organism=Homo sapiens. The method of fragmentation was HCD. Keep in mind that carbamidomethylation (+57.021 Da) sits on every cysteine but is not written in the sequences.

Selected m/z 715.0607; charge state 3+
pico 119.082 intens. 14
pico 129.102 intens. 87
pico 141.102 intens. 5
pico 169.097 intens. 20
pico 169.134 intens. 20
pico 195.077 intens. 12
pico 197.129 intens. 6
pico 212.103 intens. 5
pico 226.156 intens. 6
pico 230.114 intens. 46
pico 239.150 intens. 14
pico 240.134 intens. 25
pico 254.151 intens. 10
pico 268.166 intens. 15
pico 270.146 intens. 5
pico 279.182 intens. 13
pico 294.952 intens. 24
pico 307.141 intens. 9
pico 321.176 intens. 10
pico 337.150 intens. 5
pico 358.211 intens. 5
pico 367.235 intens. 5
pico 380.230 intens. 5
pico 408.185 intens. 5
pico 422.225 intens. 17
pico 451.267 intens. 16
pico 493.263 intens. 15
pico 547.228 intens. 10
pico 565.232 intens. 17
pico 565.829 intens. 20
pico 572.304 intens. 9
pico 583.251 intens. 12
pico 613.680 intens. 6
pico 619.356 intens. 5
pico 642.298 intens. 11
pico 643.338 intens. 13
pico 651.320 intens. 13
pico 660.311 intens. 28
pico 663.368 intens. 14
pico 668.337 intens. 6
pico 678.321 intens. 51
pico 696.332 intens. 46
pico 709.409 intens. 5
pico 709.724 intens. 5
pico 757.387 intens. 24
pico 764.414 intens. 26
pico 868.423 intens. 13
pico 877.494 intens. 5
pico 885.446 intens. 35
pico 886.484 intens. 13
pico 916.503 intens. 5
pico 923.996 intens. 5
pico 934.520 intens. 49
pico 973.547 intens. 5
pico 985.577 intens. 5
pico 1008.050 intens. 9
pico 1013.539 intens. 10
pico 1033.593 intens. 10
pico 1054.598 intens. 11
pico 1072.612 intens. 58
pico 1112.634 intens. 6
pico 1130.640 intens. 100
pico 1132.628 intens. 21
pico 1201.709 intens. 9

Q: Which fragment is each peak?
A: 321.176: y3 +SSK | 422.225: y4 +T | 493.263: y5 +A | 663.368: y7 +GL | 764.414: y8 +T | 877.494: y9 +L | 934.520: y10 +G | 1033.593: y11 +V | 1130.640: y12 +P | 565.829: y12^2+ | 923.996: y19^2+ | 1008.050: y21^2+ +PA | 226.156: b2 +KP | 572.304: b6 | 643.338: b7 +A | 757.387: b8 +N | 885.446: b9 +Q | 1013.539: b10 +K | 129.102: y1-H2O | 916.503: y10-H2O | 1112.634: y12-H2O | 279.182: b3-H2O | 380.230: b4-H2O | 868.423: b9-NH3 | 254.151: int PVG | 270.146: int PAT | 367.235: int PVGL

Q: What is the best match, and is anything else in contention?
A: KPATSSANQKPVGLTGLATSSK
Probability: 99%

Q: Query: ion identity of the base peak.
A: m/z 1130.640 is y12: the last 12 residues (PVGLTGLATSSK), charge 1+.

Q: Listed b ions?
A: b2, b6, b7, b8, b9 and b10.